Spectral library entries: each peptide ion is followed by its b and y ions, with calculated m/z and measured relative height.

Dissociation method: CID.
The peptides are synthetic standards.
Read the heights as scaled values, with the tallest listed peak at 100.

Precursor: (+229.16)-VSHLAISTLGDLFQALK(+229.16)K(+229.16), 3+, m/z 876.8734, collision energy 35
329.239 3 [b1]
333.710 1 [b4(2+)]
367.270 1 [y2(2+)]
369.229 7 [b5(2+)]
376.276 11 [y1]
416.271 5 [b2]
423.812 2 [y3(2+)]
425.771 5 [b6(2+)]
459.331 4 [y4(2+)]
519.811 1 [b8(2+)]
523.360 6 [y5(2+)]
553.330 11 [b3]
576.353 2 [b9(2+)]
596.895 6 [y6(2+)]
604.864 2 [b10(2+)]
653.437 41 [y7(2+)]
662.377 21 [b11(2+)]
666.414 14 [b4]
710.950 5 [y8(2+)]
718.919 11 [b12(2+)]
733.534 10 [y2]
737.451 14 [b5]
739.461 11 [y9(2+)]
792.453 4 [b13(2+)]
796.003 6 [y10(2+)]
846.618 20 [y3]
850.535 20 [b6]
856.483 100 [b14(2+)]
890.043 17 [y12(2+)]
892.001 6 [b15(2+)]
917.655 12 [y4]
937.567 4 [b7]
946.585 8 [y13(2+)]
948.543 2 [b16(2+)]
982.103 30 [y14(2+)]
1038.615 14 [b8]
1045.713 8 [y5]
1107.175 12 [y16(2+)]
1127.172 20 [b17(2+)]
1150.691 26 [y17(2+)]
1151.699 7 [b9]
1192.782 7 [y6]
1208.720 2 [b10]
1305.866 5 [y7]
1323.747 11 [b11]
1420.893 1 [y8]
1436.831 2 [b12]
1477.914 5 [y9]
1583.899 1 [b13]
1590.998 1 [y10]
1692.046 1 [y11]
1711.958 1 [b14]
1779.078 2 [y12]
1896.079 1 [b16]

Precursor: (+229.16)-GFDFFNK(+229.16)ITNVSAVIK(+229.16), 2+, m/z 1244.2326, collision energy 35
376.276 28 [y1]
434.260 5 [b2]
489.360 50 [y2]
549.287 84 [b3]
587.374 2 [y9(2+)]
588.428 28 [y3]
659.465 21 [y4]
696.355 15 [b4]
714.408 8 [b8(2+)]
746.497 56 [y5]
764.932 10 [b9(2+)]
766.003 15 [y10(2+)]
821.953 27 [b10(2+)]
823.024 17 [y11(2+)]
843.424 14 [b5]
845.566 22 [y6]
871.488 27 [b11(2+)]
896.558 7 [y12(2+)]
915.004 30 [b12(2+)]
950.522 47 [b13(2+)]
957.467 23 [b6]
959.609 33 [y7]
970.093 100 [y13(2+)]
1000.056 52 [b14(2+)]
1027.606 10 [y14(2+)]
1056.598 22 [b15(2+)]
1060.656 74 [y8]
1101.140 8 [y15(2+)]
1173.740 40 [y9]
1314.725 62 [b7]
1427.809 58 [b8]
1528.856 17 [b9]
1530.998 18 [y10]
1642.899 38 [b10]
1645.041 24 [y11]
1741.968 48 [b11]
1792.110 10 [y12]
1829.000 17 [b12]
1900.037 23 [b13]
1939.178 40 [y13]
1999.105 41 [b14]

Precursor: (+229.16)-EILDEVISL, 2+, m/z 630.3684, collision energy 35
219.134 34 [y2]
332.218 17 [y3]
431.286 2 [y4]
472.297 2 [b2]
560.329 5 [y5]
585.381 5 [b3]
700.408 3 [b4]
829.450 14 [b5]
928.519 88 [b6]
1041.603 100 [b7]
1128.635 2 [b8]

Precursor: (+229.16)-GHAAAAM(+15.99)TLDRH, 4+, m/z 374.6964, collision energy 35
143.073 3 [y3(3+)]
156.077 11 [y1]
212.629 18 [b2(2+)]
214.106 3 [y3(2+)]
248.147 15 [b3(2+)]
270.648 4 [y4(2+)]
283.666 19 [b4(2+)]
287.192 3 [b1]
312.178 8 [y2]
319.185 25 [b5(2+)]
321.172 4 [y5(2+)]
354.703 100 [b6(2+)]
394.690 5 [y6(2+)]
424.251 33 [b2]
427.205 67 [y3]
428.221 42 [b7(2+)]
430.208 4 [y7(2+)]
447.570 27 [b11(3+)]
465.727 29 [y8(2+)]
478.745 39 [b8(2+)]
495.288 4 [b3]
501.245 22 [y9(2+)]
536.764 9 [y10(2+)]
540.289 10 [y4]
566.325 3 [b4]
592.800 8 [b10(2+)]
637.362 1 [b5]
641.337 6 [y5]
708.399 1 [b6]

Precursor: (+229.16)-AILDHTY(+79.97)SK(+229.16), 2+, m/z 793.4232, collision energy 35
301.207 11 [b1]
376.276 7 [y1]
414.291 17 [b2]
463.308 6 [y2]
472.726 2 [y5(2+)]
527.375 17 [b3]
530.239 2 [y6(2+)]
586.781 3 [y7(2+)]
642.402 100 [b4]
643.323 29 [y8(2+)]
706.337 11 [y3]
779.461 11 [b5]
807.385 12 [y4]
880.509 3 [b6]
944.444 77 [y5]
1059.471 13 [y6]
1123.539 2 [b7]
1172.555 12 [y7]
1210.571 3 [b8]
1285.639 5 [y8]

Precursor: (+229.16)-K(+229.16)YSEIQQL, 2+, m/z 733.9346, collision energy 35
260.160 2 [y2]
388.219 2 [y3]
483.787 29 [b4(2+)]
540.329 26 [b5(2+)]
587.428 14 [b1]
604.358 100 [b6(2+)]
668.387 95 [b7(2+)]
717.378 9 [y6]
750.491 6 [b2]
837.523 5 [b3]
880.441 2 [y7]
966.566 25 [b4]
1079.650 35 [b5]
1207.709 31 [b6]

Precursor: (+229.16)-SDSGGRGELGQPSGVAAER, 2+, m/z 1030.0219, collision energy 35
432.229 7 [b2]
446.236 1 [y4]
544.780 1 [b9(2+)]
602.326 2 [y6]
713.873 1 [y14(2+)]
729.363 2 [b13(2+)]
742.384 1 [y15(2+)]
757.873 2 [b14(2+)]
770.895 3 [y16(2+)]
786.410 10 [y8]
789.405 4 [b6]
807.408 3 [b15(2+)]
814.411 100 [y17(2+)]
842.926 5 [b16(2+)]
846.427 1 [b7]
871.924 3 [y18(2+)]
878.445 4 [b17(2+)]
914.469 2 [y9]
942.966 9 [b18(2+)]
971.490 5 [y10]
975.469 8 [b8]
1084.575 10 [y11]
1088.553 1 [b9]
1145.575 2 [b10]
1213.617 2 [y12]
1270.639 9 [y13]
1273.633 5 [b11]
1627.815 3 [y17]
1884.925 7 [b18]

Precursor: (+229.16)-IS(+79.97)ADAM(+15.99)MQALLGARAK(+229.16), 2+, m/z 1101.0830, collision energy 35
343.254 9 [b1]
376.276 16 [y1]
447.313 2 [y2]
510.253 1 [b2]
514.843 2 [y8(2+)]
578.872 2 [y9(2+)]
581.290 3 [b3]
603.414 13 [y3]
644.392 2 [y10(2+)]
674.451 7 [y4]
696.317 17 [b4]
717.910 23 [y11(2+)]
731.473 83 [y5]
753.428 9 [y12(2+)]
767.354 6 [b5]
844.557 11 [y6]
846.460 8 [y14(2+)]
877.930 9 [b14(2+)]
913.449 100 [b15(2+)]
914.389 15 [b6]
929.960 14 [y15(2+)]
957.641 11 [y7]
1028.678 39 [y8]
1045.430 24 [b7]
1156.736 11 [y9]
1173.488 15 [b8]
1244.525 2 [b9]
1287.777 6 [y10]
1357.609 4 [b10]
1434.812 5 [y11]
1470.693 6 [b11]
1505.849 25 [y12]
1527.715 3 [b12]
1598.752 2 [b13]
1620.876 4 [y13]
1691.913 7 [y14]
1754.853 1 [b14]
1825.890 7 [b15]
1858.912 1 [y15]

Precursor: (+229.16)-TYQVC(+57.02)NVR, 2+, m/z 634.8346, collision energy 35
274.187 7 [y2]
274.634 9 [y4(2+)]
331.218 38 [b1]
388.230 12 [y3]
494.281 25 [b2]
548.261 51 [y4]
622.340 81 [b3]
647.329 23 [y5]
721.408 100 [b4]
775.388 42 [y6]
881.439 41 [b5]
938.451 81 [y7]
995.482 65 [b6]
1094.550 60 [b7]